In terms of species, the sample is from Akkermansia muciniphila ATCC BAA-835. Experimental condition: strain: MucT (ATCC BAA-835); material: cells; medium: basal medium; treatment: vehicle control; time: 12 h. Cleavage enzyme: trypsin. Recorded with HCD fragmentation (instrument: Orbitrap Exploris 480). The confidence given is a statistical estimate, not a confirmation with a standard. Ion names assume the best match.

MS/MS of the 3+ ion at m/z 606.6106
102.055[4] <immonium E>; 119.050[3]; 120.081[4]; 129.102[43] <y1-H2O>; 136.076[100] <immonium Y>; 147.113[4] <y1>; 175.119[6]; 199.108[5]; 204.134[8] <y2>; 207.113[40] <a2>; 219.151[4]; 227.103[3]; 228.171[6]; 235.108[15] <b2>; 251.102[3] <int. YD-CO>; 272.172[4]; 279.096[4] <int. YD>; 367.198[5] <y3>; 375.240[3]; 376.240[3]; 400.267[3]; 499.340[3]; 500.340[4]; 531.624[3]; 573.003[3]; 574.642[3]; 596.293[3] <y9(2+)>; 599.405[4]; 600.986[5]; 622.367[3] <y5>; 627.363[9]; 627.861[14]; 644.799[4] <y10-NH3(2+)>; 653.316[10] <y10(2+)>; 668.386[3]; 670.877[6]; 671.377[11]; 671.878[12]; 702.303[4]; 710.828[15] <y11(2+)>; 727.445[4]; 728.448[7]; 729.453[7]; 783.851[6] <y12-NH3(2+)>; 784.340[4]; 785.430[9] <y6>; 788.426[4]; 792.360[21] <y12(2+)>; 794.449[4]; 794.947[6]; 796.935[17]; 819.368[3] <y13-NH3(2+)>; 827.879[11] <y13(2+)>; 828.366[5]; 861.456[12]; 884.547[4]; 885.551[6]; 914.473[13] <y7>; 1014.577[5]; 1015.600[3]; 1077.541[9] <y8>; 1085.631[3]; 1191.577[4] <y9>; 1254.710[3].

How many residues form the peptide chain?
A total of 14 residues.

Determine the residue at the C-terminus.
Lysine (K).

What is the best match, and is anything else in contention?
- YAYDNNYEYRVYGK, 99%

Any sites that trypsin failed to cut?
Yes; the enzyme missed 1, after R10.

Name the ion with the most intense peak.
m/z 136.076 is labelled immonium Y, which refers to the immonium ion of tyrosine.

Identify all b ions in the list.
b2.

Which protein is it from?
Lipoprotein (Amuc_0074, B2ULD0), residues 97 to 110.